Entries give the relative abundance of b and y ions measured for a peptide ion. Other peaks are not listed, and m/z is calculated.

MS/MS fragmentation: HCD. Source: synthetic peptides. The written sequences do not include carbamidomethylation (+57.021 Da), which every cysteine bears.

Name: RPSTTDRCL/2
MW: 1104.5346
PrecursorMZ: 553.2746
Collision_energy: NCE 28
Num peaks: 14
132.102 91 y1
254.161 327 b2
292.133 241 y2
407.712 693 b7^2+
442.241 83 b4
448.234 999 y3
475.224 203 y8^2+
487.727 502 b8^2+
543.289 112 b5
563.261 62 y4
658.315 933 b6
765.356 68 y6
852.388 230 y7
949.441 641 y8

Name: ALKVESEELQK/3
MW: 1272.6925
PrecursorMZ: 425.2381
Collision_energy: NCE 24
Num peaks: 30
147.113 170 y1
185.128 228 b2
194.631 18 y3^2+
206.650 1 b4^2+
259.153 18 y4^2+
271.171 45 b5^2+
275.171 114 y2
313.223 27 b3
314.687 32 b6^2+
323.674 8 y5^2+
367.190 41 y6^2+
379.208 27 b7^2+
388.255 269 y3
412.292 81 b4
431.711 1 y7^2+
443.729 17 b8^2+
481.245 7 y8^2+
517.298 423 y4
541.334 127 b5
545.293 999 y9^2+
601.835 355 y10^2+
628.366 68 b6
646.341 115 y5
733.373 122 y6
757.409 42 b7
862.415 76 y7
886.452 42 b8
961.484 110 y8
999.536 7 b9
1089.579 1 y9

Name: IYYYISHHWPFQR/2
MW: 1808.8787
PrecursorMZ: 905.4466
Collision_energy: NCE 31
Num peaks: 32
175.119 170 y1
277.155 622 b2
303.178 43 y2
435.722 40 y6^2+
440.218 544 b3
450.246 50 y3
504.252 86 y7^2+
539.261 9 b8^2+
547.299 999 y4
547.768 105 y8^2+
603.281 153 b4
604.310 130 y9^2+
685.841 171 y10^2+
716.365 93 b5
733.378 605 y5
767.373 274 y11^2+
803.397 33 b6
818.391 11 b12^2+
848.905 149 y12^2+
870.437 615 y6
940.456 65 b7
1007.496 293 y7
1077.515 203 b8
1094.528 645 y8
1207.612 246 y9
1263.595 109 b9
1360.647 9 b10
1370.675 168 y10
1507.716 10 b11
1533.739 130 y11
1635.774 12 b12
1696.802 10 y12

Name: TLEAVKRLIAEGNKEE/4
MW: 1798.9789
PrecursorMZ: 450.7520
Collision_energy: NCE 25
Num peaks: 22
148.060 486 y1
215.139 220 b2
288.635 33 y5^2+
365.901 41 b10^3+
405.198 68 y3
408.915 21 b11^3+
415.219 27 b4
462.596 35 y12^3+
486.275 123 y13^3+
519.241 50 y4
529.290 999 y14^3+
551.649 39 b15^3+
566.984 859 y15^3+
576.262 241 y5
612.869 60 b11^2+
641.380 44 b12^2+
643.857 61 y11^2+
693.391 28 y12^2+
698.401 28 b13^2+
705.305 52 y6
728.910 78 y13^2+
776.342 27 y7

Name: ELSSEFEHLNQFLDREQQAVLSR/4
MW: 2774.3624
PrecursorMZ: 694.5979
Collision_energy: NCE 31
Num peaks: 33
175.119 68 y1
237.655 9 y4^2+
243.134 199 b2
262.151 29 y2
330.166 24 b3
375.235 113 y3
474.303 113 y4
536.751 10 b9^2+
543.804 129 y9^2+
545.341 97 y5
601.318 172 y10^2+
606.327 9 y15^3+
652.013 314 y16^3+
657.860 398 y11^2+
673.399 33 y6
695.027 138 y17^3+
731.394 355 y12^2+
744.050 444 y18^3+
787.065 285 y19^3+
795.423 127 y13^2+
801.458 18 y7
816.075 460 y20^3+
845.086 999 y21^3+
852.445 241 y14^2+
882.781 32 y22^3+
908.987 183 y15^2+
930.500 20 y8
977.516 133 y16^2+
1042.038 55 y17^2+
1072.495 13 b9
1086.601 16 y9
1115.572 30 y18^2+
1257.617 36 b21^2+

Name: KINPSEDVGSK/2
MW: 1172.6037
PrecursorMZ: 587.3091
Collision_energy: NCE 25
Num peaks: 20
147.113 88 y1
234.145 60 y2
242.186 236 b2
291.166 136 y3
356.229 254 b3
390.235 837 y4
409.698 55 y8^2+
466.720 111 y9^2+
505.262 89 y5
523.262 49 y10^2+
634.304 29 y6
669.357 54 b6
721.336 50 y7
784.384 660 b7
818.389 855 y8
883.452 76 b8
932.432 999 y9
940.473 51 b9
1027.505 103 b10
1045.516 541 y10

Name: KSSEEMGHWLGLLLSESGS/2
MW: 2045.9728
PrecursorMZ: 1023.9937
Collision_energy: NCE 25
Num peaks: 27
106.050 27 y1
250.103 183 y3
379.146 97 y4
432.209 74 b4
466.178 384 y5
561.251 156 b5
579.262 356 y6
621.782 129 b11^2+
678.324 317 b12^2+
692.346 315 y7
734.866 849 b13^2+
749.313 100 b7
791.408 909 b14^2+
805.430 121 y8
834.924 474 b15^2+
862.452 328 y9
886.372 439 b8
899.446 799 b16^2+
942.962 999 b17^2+
971.472 735 b18^2+
975.536 264 y10
1072.452 349 b9
1161.615 204 y11
1185.536 443 b10
1242.557 74 b11
1355.641 248 b12
1468.725 175 b13

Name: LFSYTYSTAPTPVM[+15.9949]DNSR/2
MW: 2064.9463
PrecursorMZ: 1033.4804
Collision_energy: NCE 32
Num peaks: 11
175.119 391 y1
261.160 186 b2
348.192 160 b3
376.194 308 y3
491.221 77 y4
612.303 67 b5
834.377 281 y7
1032.478 999 y9
1103.515 332 y10
1204.563 168 y11
1291.595 259 y12

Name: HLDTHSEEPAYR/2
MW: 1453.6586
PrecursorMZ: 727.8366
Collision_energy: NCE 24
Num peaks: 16
175.119 186 y1
251.150 992 b2
366.177 389 b3
467.225 227 b4
506.272 568 y4
602.765 343 y10^2+
604.284 258 b5
635.315 228 y5
659.307 484 y11^2+
764.357 170 y6
851.389 471 y7
949.401 388 b8
988.448 265 y8
1089.496 323 y9
1204.523 999 y10
1280.554 104 b11

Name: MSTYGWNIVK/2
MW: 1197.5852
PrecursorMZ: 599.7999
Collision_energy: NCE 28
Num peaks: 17
147.113 155 y1
219.080 264 b2
246.181 127 y2
320.127 87 b3
359.265 40 y3
440.240 106 y7^2+
473.308 115 y4
490.764 52 y8^2+
534.280 14 y9^2+
540.212 10 b5
659.388 227 y5
716.409 999 y6
879.472 763 y7
953.419 18 b8
980.520 714 y8
1052.487 11 b9
1067.552 734 y9

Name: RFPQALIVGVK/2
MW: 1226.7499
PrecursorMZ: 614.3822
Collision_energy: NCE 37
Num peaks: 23
147.113 815 y1
246.181 208 y2
300.666 182 b5^2+
303.203 510 y3
304.177 75 b2
357.208 239 b6^2+
402.271 296 y4
413.750 115 b7^2+
462.797 19 y9^2+
463.285 45 b8^2+
491.795 27 b9^2+
515.355 61 y5
529.288 122 b4
600.325 595 b5
628.439 19 y6
699.476 31 y7
713.409 999 b6
826.493 803 b7
924.588 62 y9
925.562 227 b8
982.583 898 b9
1071.656 16 y10
1081.652 178 b10

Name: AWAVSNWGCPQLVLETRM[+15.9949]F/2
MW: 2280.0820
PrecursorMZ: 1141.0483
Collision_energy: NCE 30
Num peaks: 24
258.124 807 b2
313.122 33 y2
329.161 999 b3
428.229 142 b4
469.223 94 y3
515.261 65 b5
570.270 376 y4
625.334 18 y10^2+
629.304 62 b6
699.313 293 y5
812.397 486 y6
815.383 104 b7
872.405 46 b8
911.466 223 y7
1024.550 111 y8
1032.436 39 b9
1152.608 33 y9
1249.661 501 y10
1409.692 112 y11
1466.713 283 y12
1469.699 12 b13
1652.792 74 y13
1766.835 28 y14
1853.867 50 y15

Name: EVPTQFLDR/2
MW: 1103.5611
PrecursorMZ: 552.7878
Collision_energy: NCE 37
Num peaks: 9
175.119 670 y1
229.118 178 b2
326.171 122 b3
403.230 212 y3
438.732 332 y7^2+
550.298 418 y4
678.357 648 y5
779.405 864 y6
876.457 999 y7